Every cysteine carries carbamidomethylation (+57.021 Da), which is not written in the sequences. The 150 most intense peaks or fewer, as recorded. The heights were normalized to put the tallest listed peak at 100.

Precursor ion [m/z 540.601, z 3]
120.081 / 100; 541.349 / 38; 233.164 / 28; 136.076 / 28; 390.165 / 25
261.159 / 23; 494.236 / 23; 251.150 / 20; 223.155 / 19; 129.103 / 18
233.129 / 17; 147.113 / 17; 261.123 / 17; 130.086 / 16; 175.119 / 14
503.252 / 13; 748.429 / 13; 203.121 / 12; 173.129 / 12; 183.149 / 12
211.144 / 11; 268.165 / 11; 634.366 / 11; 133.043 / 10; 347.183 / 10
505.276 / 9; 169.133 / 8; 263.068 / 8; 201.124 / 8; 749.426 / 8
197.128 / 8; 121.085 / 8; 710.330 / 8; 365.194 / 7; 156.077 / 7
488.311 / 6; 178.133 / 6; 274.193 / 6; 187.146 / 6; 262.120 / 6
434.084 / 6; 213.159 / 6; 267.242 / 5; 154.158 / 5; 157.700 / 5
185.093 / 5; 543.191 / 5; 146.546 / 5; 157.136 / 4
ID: HINEFCAPYELVK
Conf.: 99%
Calculated monoisotopic mass: 1618.7814 Da | Intensity explained: 57% | Bond coverage: 6 of 12 | Neutral mass: 1618.781 Da | Residues whose order the peaks leave open: H1-I2, F5-A7, P8-Y9, E10-V12
Peak identities: immonium F at 120.081, immonium F 13C at 121.085, y1-H2O at 129.103, y1-NH3 at 130.086, immonium C(cam) at 133.043, immonium Y at 136.076, y1 at 147.113, LV internal at 213.159, a2 at 223.155, PY-CO internal at 233.129, b2 at 251.150, PY internal at 261.123, b3-H2O at 347.183, b3 at 365.194, PYE internal at 390.165, y4 at 488.311, b4 at 494.236, PYEL internal at 503.252, y6 at 748.429, y6 13C at 749.426

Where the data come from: Species listed for the study: Candida albicans and Proteus mirabilis HI4320. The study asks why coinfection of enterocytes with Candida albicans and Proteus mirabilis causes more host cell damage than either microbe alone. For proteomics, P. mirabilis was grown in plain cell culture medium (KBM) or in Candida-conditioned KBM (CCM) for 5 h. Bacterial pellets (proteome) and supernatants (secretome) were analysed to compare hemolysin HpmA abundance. Experimental condition: strain: HI4320; medium: KBM cell culture medium; treatment: none (unconditioned medium); time: 5 h. Proteolysis: trypsin. The instrument in this experiment was Q Exactive HF.